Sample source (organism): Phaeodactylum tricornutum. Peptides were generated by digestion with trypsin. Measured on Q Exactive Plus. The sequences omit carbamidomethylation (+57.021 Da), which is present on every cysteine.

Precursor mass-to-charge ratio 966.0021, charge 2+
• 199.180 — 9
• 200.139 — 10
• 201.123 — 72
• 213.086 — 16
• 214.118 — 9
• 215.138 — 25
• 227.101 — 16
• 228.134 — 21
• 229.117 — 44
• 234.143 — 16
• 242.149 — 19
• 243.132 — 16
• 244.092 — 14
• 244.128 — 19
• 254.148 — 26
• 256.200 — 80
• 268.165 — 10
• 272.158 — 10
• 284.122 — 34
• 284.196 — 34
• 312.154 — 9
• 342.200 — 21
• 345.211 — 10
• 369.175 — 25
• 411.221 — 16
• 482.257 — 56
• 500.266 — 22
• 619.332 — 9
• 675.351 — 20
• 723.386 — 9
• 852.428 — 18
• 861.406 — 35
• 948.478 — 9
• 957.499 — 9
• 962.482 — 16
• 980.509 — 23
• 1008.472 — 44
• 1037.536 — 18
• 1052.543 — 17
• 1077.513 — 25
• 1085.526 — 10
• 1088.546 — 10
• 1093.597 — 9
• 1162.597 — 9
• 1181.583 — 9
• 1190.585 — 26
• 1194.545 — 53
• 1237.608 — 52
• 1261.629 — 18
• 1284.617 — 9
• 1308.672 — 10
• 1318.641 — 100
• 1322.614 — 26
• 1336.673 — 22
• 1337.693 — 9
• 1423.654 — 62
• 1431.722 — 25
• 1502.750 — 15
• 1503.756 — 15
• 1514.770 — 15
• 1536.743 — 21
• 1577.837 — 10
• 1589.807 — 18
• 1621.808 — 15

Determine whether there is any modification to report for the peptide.
Negative.

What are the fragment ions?
234.143 y2 +SK; 619.332 y6; 962.482 y9 +DVE; 1077.513 y10 +D; 1190.585 y11 +L; 1261.629 y12 +A; 1318.641 y13 +G; 1431.722 y14 +I; 1502.750 y15 +A; 1589.807 y16 +S; 229.117 b2 +DI; 342.200 b3 +L; 500.266 b5 +SA; 411.221 b4-H2O; 482.257 b5-H2O; 723.386 b8-H2O; 201.123 a2; 957.499 p-NH3++; 242.149 AIG internal; 254.148 LSA-H2O internal; 272.158 LSA internal; 1503.756 y15 M+1

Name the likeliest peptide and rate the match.
DILSAIGALDDVEKAGESK (confidence 99%)

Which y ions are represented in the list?
y2, y6, y9, y10, y11, y12, y13, y14, y15 and y16.